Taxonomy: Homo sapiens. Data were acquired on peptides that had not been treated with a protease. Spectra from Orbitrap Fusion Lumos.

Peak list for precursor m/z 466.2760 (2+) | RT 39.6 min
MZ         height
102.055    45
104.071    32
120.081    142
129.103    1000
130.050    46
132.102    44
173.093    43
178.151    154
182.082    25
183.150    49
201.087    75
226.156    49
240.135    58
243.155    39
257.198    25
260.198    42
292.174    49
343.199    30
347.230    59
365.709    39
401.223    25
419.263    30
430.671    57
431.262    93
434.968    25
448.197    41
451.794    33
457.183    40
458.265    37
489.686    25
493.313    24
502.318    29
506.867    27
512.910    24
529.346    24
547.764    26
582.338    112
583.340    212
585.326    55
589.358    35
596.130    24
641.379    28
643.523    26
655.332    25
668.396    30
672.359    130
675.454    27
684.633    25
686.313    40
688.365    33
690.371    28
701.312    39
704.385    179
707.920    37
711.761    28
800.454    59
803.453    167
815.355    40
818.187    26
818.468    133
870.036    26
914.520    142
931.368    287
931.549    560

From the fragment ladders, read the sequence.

The uncharged mass of the precursor at m/z 466.2760 (2+) is 930.537 Da.

The y-ion series, read from the C-terminus, with a start of 19.018 (water plus a proton):
y1 132.102: +113.084 = L/I
y2 260.198: +128.096 = K
y3 347.230: +87.032 = S
y5 589.358: +242.128 = maybe E + L/I, or K + N; order not shown
y6 704.385: +115.027 = D
y7 803.453: +99.068 = V
The last y ion falls 128.09 short of MH+, which corresponds to K

Reading from the N-terminal end, the b series starts at a proton (1.007):
b ion 343.199: +342.192 = maybe R + W; order not shown
b ion 585.326: +242.127 = maybe E + L/I, or K + N; order not shown
b ion 672.359: +87.033 = S
b ion 800.454: +128.095 = K
Gap from the last b ion to MH+ - H2O: 113.08 = L/I

Putting the steps together: KVD<gap 242.127>SKL. This is not a full sequence. Read L as L or I.

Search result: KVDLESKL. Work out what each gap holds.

LE weighs 242.127, for the gap of 242.127.
Total: 930.539 Da calculated, 930.537 Da from the precursor.

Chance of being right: 0.99
Identified fragments: Imm-E at 102.055 | y1+ at 132.102 | y2+ at 260.198 | b3+ at 343.199 | y3+ at 347.230 | y4-H2O+ at 458.265 | b5+ at 585.326 | y5+ at 589.358 | b6-NH3+ at 655.332 | b6+ at 672.359 | y6+ at 704.385 | b7+ at 800.454 | y7+ at 803.453 | precursor+ at 931.549